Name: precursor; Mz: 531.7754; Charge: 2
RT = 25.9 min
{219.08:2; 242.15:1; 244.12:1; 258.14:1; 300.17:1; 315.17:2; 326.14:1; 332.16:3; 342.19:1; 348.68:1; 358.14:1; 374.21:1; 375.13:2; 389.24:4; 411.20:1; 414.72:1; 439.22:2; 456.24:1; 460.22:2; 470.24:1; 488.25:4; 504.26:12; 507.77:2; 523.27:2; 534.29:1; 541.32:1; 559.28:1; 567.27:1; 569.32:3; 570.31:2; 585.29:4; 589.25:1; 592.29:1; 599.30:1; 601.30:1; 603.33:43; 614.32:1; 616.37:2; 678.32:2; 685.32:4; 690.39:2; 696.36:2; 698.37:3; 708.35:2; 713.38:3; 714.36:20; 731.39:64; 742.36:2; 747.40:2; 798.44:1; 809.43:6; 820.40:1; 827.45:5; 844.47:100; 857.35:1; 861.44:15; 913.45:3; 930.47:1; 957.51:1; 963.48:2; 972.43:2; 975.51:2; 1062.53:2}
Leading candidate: SMLQVDLEK 0.99
Theoretical neutral mass: 1061.5427 Da
Precursor mass error: -6.1 ppm
Bond coverage: 6 of 8
Protein: TATA-binding protein interacting (TIP20) domain-containing protein (PDIGIT_LOCUS14355, A0A9W4UUV6)
Position in protein: 174-182
Species: Periconia digitata
Interpreted peaks:
y7	844.47
y6	731.39
y5	603.33
y6-NH3	714.36
y4	504.26
y7-NH3	827.45
y3	389.24
y6-H2O	713.38
b3	332.16
y8	975.51
parent	1062.53
parent-NH3²⁺	523.27
b4	460.22
b2	219.08
b5	559.28
y8-H2O	957.51
y2-H2O	258.14
y4-NH3²⁺	244.12
int(LQ)	242.15

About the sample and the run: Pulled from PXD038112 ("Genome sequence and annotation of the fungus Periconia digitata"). Species of origin: Periconia digitata. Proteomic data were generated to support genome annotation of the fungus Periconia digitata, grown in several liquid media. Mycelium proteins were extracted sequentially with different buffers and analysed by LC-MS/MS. Mycelium ground in liquid nitrogen, sequential Tris/NaCl/urea/guanidine extraction, reduction, alkylation, trypsin digestion, C18 cleanup; nanoUHPLC timsTOF Pro PASEF DDA, Aurora C18 column, 57 min gradient. Experimental condition: strain: Y3 (CNCM I-4278); material: mycelium. The digest was prepared with trypsin. The instrument was timsTOF Pro.